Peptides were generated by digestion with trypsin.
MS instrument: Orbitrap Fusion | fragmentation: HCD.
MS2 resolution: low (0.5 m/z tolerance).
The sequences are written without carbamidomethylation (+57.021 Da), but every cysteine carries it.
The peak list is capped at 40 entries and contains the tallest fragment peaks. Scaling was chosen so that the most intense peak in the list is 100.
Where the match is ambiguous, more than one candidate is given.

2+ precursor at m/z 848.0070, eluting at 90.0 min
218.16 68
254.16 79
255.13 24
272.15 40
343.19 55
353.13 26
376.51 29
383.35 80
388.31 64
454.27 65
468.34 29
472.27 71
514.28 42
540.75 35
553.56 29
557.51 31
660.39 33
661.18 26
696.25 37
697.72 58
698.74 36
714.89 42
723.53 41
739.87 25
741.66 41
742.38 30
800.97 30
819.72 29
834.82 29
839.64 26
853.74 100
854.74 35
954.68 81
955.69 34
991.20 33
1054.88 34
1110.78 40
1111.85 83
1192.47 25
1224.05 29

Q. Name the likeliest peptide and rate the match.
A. ASLAEIGVTGVPLVGIAK (confident)

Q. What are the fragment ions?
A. 218.16 = y2, 254.16 = b3-18, 272.15 = b3, 343.19 = b4, 388.31 = y4, 454.27 = b5-18, 472.27 = b5, 697.72 = y7, 723.53 = b8-18, 741.66 = b8, 853.74 = y9, 854.74 = y9 M+1, 954.68 = y10, 955.69 = y10 M+1, 1110.78 = y12, 1224.05 = y13